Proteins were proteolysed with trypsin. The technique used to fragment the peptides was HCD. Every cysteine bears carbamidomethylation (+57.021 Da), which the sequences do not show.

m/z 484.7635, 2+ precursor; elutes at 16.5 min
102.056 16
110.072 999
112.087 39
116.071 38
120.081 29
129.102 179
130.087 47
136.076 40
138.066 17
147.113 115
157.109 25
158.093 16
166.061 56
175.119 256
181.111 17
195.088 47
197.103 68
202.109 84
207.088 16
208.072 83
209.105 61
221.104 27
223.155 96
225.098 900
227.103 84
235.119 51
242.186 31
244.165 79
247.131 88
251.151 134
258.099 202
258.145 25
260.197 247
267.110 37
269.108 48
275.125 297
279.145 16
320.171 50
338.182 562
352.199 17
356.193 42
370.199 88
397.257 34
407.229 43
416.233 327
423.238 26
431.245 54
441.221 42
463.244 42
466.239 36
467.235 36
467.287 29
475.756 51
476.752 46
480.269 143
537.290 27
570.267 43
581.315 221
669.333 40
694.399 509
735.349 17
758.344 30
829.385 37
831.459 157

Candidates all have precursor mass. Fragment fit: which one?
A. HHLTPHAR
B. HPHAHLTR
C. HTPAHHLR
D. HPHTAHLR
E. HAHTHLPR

A fits best. Matched b and y ion counts: 7 for A, 4 for B, 3 for C, 4 for D and 4 for E.

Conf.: confident, 99%
Fragment ions: imm(H) at 110.072, imm(R-NH3) at 112.087, y1-H2O at 157.109, y1-NH3 at 158.093, y1 at 175.119, internal-HA at 209.105, internal-HL-CO at 223.155, internal-PH at 235.119, a2 at 247.131, internal-HL at 251.151, b2 at 275.125, internal-HLT at 352.199, b3-H2O at 370.199, y7-H2O^2+ at 407.229, y7^2+ at 416.233, y4-NH3 at 463.244, precursor-H2O^2+ at 475.756, y4 at 480.269, y5 at 581.315, y6 at 694.399, y7 at 831.459